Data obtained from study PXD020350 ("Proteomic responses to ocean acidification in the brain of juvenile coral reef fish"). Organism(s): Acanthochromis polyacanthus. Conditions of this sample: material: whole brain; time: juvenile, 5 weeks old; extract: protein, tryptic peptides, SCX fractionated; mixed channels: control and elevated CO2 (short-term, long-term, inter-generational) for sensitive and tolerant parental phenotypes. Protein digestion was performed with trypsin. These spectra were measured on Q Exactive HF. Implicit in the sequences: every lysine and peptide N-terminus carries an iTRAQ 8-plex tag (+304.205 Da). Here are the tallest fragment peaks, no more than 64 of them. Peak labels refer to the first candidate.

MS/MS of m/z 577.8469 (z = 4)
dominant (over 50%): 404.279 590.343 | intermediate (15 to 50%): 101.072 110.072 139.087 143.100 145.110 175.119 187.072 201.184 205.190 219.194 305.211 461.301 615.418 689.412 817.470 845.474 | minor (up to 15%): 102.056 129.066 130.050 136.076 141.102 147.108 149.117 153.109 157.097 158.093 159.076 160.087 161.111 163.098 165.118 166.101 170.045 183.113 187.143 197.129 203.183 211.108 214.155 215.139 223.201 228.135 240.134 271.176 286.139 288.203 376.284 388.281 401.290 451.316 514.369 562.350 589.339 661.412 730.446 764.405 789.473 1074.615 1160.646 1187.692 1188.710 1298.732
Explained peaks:
- y(1) +R, 175.119
- y(2) +L, 288.203
- y(3) +L, 401.290
- y(4) +L, 514.369
- y(5) +T, 615.418
- y(6) +D, 730.446
- y(7) +D, 845.474
- b(1) +V, 404.279
- b(2) +G, 461.301
- b(3) +E, 590.343
- b(4) +V, 689.412
- b(5) +Q, 817.470
- y(1)-NH3, 158.093
- y(2)-NH3, 271.176
- a(1), 376.284
- a(3), 562.350
- a(5), 789.473
- internal-GE-CO, 159.076
- internal-GE, 187.072
- internal-IT-CO, 187.143
- internal-IT-H2O, 197.129
- internal-IT, 215.139
- internal-VQ, 228.135
- internal-GEV, 286.139
- internal-TKDD, 764.405
- immonium Q, 101.072
- immonium E, 102.056
- cleaved tag, 305.211
Putative peptide: VGEVQITKDDTLLLR
Match probability: 99%
Not ruled out: nothing close
Monoisotopic mass: 2307.3623 Da
Explained intensity: 60%
Bond coverage: 12 of 14
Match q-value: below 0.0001
Neutral mass: 2307.358 Da
Residues the ladder does not order: I6-K8